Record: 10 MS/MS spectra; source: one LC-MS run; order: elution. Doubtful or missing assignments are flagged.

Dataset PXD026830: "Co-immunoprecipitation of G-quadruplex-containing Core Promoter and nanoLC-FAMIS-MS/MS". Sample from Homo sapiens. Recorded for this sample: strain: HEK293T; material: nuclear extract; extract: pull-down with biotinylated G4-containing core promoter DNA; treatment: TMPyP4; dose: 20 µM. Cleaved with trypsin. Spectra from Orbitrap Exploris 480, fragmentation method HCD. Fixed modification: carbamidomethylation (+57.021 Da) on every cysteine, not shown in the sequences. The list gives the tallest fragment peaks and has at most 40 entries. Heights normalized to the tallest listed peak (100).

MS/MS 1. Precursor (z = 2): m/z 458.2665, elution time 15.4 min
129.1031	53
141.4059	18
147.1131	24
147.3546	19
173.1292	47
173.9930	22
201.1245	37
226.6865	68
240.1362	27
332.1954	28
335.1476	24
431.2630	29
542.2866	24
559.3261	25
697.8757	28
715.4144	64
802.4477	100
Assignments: 147.1131 y1 | 332.1954 y3 | 431.2630 y4 | 559.3261 y5 | 715.4144 y7 | 802.4477 y8 | 201.1245 b2 | 129.1031 y1-H2O | 240.1362 b3-H2O | 173.1292 a2
Potential peptides:
  ISGVQVNAK (confidence 0.99)
Modified residues: none; Precursor error: -0.1 ppm; Bonds covered: 6 of 8; Residues whose order the peaks leave open: G3-V4, N7-A8

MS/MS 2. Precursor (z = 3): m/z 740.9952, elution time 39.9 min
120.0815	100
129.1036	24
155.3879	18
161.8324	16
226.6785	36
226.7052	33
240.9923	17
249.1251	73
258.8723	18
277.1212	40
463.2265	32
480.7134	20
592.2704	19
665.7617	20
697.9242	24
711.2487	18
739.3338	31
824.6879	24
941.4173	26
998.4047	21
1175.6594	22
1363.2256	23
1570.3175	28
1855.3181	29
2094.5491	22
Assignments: 463.2265 y5 | 592.2704 y6 | 739.3338 y7 | 998.4047 y10 | 277.1212 b2 | 249.1251 a2 | 120.0815 imm F
Potential peptides:
  FEADLKDKM[Oxidation]EGSDFESSGGR (confidence 0.90)
Modified residues: oxidation on M9; Precursor error: -0.1 ppm; Bonds covered: 5 of 19; Residues whose order the peaks leave open: F1-E2, A3-E10, G11-D13, S16-R20

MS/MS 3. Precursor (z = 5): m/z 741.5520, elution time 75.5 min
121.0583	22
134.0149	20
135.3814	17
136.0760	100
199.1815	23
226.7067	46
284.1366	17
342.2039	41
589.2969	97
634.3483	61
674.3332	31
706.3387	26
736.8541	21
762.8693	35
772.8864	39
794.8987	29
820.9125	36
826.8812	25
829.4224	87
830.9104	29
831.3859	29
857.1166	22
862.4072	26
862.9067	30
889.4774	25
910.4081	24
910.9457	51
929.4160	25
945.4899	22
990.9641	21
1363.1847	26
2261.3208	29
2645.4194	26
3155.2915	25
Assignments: 589.2969 y5 | 826.8812 y14²⁺ | 862.4072 y15²⁺ | 674.3332 b6 | 772.8864 b14²⁺ | 829.4224 b15²⁺ | 910.9457 b16²⁺ | 990.9641 b17²⁺ | 820.9125 b15-NH3²⁺ | 136.0760 imm Y | 862.9067 y15²⁺ iso1
Potential peptides:
  FDGRPTKPPPNSYSLYCAELM[Oxidation]ANM[Oxidation]KDVPSTER (confidence 0.60)

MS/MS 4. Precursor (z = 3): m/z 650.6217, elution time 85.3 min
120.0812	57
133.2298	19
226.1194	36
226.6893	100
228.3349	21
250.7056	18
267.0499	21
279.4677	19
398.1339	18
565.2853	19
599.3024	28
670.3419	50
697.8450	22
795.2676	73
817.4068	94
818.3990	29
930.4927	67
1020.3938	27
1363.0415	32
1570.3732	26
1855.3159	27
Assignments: 599.3024 y4 | 670.3419 y5 | 817.4068 y6 | 930.4927 y7 | 795.2676 b6 | 398.1339 b6²⁺ | 1020.3938 b8 | 226.1194 internal-PQ | 120.0812 imm F
Potential peptides:
  KM[Oxidation]CDEDPQLFAYNFR (confidence 0.90)
Modified residues: oxidation on M2; Precursor error: -0.8 ppm; Bonds covered: 5 of 14; Residues whose order the peaks leave open: K1-D6, P7-Q8, Y12-R15

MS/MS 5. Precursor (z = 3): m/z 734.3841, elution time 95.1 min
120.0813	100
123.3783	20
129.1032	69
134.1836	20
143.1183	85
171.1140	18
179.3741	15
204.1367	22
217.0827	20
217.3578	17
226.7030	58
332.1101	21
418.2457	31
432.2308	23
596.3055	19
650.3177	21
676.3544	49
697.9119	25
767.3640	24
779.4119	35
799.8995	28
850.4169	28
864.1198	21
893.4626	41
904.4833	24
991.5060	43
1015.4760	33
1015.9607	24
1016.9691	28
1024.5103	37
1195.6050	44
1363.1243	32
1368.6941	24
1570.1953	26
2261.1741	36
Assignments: 204.1367 y2 | 676.3544 y6 | 904.4833 y8 | 991.5060 y9 | 1195.6050 y11 | 432.2308 b4 | 779.4119 b7 | 893.4626 b8 | 129.1032 y1-H2O | 120.0813 imm F
Potential peptides:
  KGM[Oxidation]VFSINLGFSDLTNKEGK (confidence 0.90)
Modified residues: oxidation on M3; Precursor error: +4.8 ppm; Bonds covered: 8 of 19; Residues whose order the peaks leave open: K1-V4, F5-I7, G10-F11, D13-L14, T15-E18, G19-K20

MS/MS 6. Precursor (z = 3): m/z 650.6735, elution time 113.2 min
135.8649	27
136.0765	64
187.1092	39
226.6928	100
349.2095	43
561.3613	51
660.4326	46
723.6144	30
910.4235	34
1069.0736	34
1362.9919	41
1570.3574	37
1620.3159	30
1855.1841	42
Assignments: 349.2095 y3 | 561.3613 y5 | 660.4326 y6 | 136.0765 imm Y
Potential peptides:
  YEDGIEVNQEIVVITTK (confidence 0.60)

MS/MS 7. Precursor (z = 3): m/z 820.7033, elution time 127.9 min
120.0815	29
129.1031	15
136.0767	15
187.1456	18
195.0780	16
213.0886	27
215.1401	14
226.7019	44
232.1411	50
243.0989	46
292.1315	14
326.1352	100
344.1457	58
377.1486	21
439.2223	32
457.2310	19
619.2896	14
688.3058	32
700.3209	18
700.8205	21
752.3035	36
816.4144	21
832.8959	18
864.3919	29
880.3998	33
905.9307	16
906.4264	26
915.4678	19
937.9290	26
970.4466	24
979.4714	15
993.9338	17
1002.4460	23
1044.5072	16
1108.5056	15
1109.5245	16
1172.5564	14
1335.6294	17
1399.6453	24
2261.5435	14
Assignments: 232.1411 y2 | 752.3035 y7 | 880.3998 y8 | 979.4714 y9 | 1108.5056 y10 | 1399.6453 y12 | 700.3209 y12²⁺ | 864.3919 y15²⁺ | 937.9290 y16²⁺ | 1002.4460 y17²⁺ | 1109.5245 y19²⁺ | 243.0989 b2 | 344.1457 b3 | 457.2310 b4 | 688.3058 y7-CH4SO | 915.4678 y9-CH4SO | 1044.5072 y10-CH4SO | 1335.6294 y12-CH4SO | 905.9307 y16-CH4SO²⁺ | 970.4466 y17-CH4SO²⁺ | 993.9338 y17-NH3²⁺ | 326.1352 b3-H2O | 439.2223 b4-H2O | 187.1456 internal-TL-CO | 215.1401 internal-TL | 292.1315 internal-YQ | 377.1486 internal-FND | 120.0815 imm F | 136.0767 imm Y | 700.8205 y12²⁺ iso1 | 906.4264 y16-CH4SO²⁺ iso1
Potential peptides:
  [Acetyl]-AETLEFNDVYQEVKGSM[Oxidation]NDGR (confidence 0.99)
Modified residues: acetylation on the N-terminus and oxidation on M17; Precursor error: -1.2 ppm; Bonds covered: 11 of 20; Residues whose order the peaks leave open: A1-E2, N7-V9, Y10-Q11, G15-D19, G20-R21

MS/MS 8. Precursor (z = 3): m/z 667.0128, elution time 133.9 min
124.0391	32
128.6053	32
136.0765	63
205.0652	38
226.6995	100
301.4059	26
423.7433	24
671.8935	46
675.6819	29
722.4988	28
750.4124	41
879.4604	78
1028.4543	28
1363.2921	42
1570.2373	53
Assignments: 750.4124 y7 | 879.4604 y8 | 205.0652 b2 | 136.0765 imm Y
Potential peptides:
  GM[Oxidation]ALVLYNEIEYAQAAVK (confidence 0.60)

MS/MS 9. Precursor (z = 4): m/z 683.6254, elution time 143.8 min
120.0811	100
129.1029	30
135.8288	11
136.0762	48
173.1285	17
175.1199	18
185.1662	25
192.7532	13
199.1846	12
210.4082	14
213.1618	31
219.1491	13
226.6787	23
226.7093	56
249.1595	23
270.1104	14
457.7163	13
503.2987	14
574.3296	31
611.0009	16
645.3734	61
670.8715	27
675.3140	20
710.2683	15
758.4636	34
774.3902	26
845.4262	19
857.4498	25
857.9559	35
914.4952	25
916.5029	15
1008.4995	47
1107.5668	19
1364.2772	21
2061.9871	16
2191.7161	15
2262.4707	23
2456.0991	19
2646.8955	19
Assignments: 175.1199 y1 | 503.2987 y4 | 574.3296 y5 | 645.3734 y6 | 758.4636 y7 | 670.8715 b12²⁺ | 857.4498 b15²⁺ | 120.0811 imm F | 857.9559 b15²⁺ iso1
Potential peptides:
  IKNGTLNIKQDDPFELFIAATNIR (confidence 0.90)
Modified residues: none; Precursor error: +0.7 ppm; Bonds covered: 7 of 23; Residues whose order the peaks leave open: I1-D12, P13-E15, L16-F17, T21-I23

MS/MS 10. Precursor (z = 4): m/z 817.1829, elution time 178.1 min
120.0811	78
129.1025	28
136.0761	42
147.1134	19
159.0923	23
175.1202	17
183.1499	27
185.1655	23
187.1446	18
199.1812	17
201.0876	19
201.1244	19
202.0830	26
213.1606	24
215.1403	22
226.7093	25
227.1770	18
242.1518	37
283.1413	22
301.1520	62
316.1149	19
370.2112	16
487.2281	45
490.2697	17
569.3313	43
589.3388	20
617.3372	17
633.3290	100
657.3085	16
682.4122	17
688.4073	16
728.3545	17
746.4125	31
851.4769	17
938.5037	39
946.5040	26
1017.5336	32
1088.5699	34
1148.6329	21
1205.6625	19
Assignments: 147.1134 y1 | 633.3290 y5 | 746.4125 y6 | 946.5040 y8 | 1017.5336 y9 | 1088.5699 y10 | 202.0830 b2 | 301.1520 b3 | 487.2281 b4 | 129.1025 y1-H2O | 569.3313 y5-CH4SO | 682.4122 y6-CH4SO | 283.1413 b3-H2O | 370.2112 internal-LQQ | 159.0923 imm W
Potential peptides:
  NSVWTQDGPSAQILQQLVVLAAEALPM[Oxidation]LEK (confidence 0.90)
Modified residues: oxidation on M27; Precursor error: -1.2 ppm; Bonds covered: 9 of 29; Residues whose order the peaks leave open: N1-S2, T5-L20, E23-A24, P26-E29